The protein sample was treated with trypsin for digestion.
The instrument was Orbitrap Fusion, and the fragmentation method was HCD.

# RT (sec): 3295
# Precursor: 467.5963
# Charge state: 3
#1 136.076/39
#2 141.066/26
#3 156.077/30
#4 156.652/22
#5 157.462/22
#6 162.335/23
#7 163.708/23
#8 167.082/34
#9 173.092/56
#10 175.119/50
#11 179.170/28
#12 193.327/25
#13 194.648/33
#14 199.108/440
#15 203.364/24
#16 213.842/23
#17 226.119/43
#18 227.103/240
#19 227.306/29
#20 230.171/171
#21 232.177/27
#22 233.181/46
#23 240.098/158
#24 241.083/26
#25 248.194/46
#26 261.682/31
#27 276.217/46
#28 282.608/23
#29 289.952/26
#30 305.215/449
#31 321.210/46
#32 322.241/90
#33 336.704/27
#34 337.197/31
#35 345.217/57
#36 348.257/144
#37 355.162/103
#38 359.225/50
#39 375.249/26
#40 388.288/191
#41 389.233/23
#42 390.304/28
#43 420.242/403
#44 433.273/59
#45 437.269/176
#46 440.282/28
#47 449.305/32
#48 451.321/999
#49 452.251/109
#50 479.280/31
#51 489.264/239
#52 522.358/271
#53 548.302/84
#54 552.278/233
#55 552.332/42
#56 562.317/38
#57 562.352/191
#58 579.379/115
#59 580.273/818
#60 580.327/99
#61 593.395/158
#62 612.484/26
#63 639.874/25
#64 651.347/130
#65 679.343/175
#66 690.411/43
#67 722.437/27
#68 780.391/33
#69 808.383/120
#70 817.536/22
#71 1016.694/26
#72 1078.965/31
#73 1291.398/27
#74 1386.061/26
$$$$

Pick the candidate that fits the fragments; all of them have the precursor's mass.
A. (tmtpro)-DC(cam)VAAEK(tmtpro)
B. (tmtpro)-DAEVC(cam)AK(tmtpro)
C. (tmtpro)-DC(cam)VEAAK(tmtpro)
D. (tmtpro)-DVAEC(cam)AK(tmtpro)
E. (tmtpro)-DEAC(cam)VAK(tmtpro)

C, which is (tmtpro)-DC(cam)VEAAK(tmtpro). b and y ions matched to peaks: 5 for A, 4 for B, 9 for C, 4 for D and 4 for E.

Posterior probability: 0.98
What each peak is:
m/z 451.321: y1
m/z 580.273: b2
m/z 305.215: intact tag
m/z 420.242: b1
m/z 522.358: y2
m/z 552.278: a2
m/z 679.343: b3
m/z 593.395: y3
m/z 651.347: a3
m/z 808.383: b4
m/z 780.391: a4
m/z 261.682: y2++
m/z 722.437: y4